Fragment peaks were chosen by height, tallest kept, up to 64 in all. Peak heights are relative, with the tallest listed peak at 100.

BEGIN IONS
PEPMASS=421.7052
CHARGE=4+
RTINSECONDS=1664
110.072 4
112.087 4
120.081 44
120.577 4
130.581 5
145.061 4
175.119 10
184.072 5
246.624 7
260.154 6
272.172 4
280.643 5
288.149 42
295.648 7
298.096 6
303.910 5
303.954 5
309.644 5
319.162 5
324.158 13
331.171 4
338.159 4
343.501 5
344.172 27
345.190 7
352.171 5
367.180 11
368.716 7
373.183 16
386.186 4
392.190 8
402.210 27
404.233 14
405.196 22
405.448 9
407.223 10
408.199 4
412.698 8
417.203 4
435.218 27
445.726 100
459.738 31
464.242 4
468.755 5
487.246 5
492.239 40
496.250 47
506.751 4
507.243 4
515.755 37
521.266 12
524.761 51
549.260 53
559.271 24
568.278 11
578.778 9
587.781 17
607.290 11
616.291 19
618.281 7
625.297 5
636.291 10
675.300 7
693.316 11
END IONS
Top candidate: RMFGGSGTSSRPSSNR
Estimated probability: 0.99
Error: +0.6 ppm
Explained intensity: 71%
Bond coverage: 10 of 15
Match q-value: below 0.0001
From protein: Vimentin (Vim, P20152)
Protein's organism: Mus musculus
Measured neutral mass: 1682.792 Da
What each peak is: 445.726 [y8++] | 549.260 [b5] | 524.761 [y10++] | 496.250 [y9++] | 120.081 [immonium F] | 288.149 [b2] | 492.239 [b4] | 515.755 [y10-H2O++] | 402.210 [y7++] | 435.218 [b3] | 559.271 [y11-H2O++] | 616.291 [y13-H2O++] | 587.781 [y12-H2O++] | 521.266 [a5] | 568.278 [y11++] | 693.316 [b7] | 636.291 [b6] | 407.223 [a3] | 175.119 [y1] | 246.624 [b4++] | 675.300 [b7-H2O] | 618.281 [b6-H2O] | 260.154 [a2] | 487.246 [y9-H2O++] | 309.644 [b6-H2O++] | 625.297 [y13++] | 280.643 [y5++] | 464.242 [a4] | 331.171 [y9+++] | 112.087 [immonium R-NH3] | 417.203 [y13+++] | 145.061 [int GS] | 338.159 [b7-H2O++]

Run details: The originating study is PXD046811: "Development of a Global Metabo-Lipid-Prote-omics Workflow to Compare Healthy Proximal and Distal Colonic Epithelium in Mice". Biological source: Mus musculus. Recorded for this sample: genotype: wild type; health: healthy. The proteins had been digested by trypsin. Spectra were acquired by HCD fragmentation; the instrument was Q Exactive HF-X.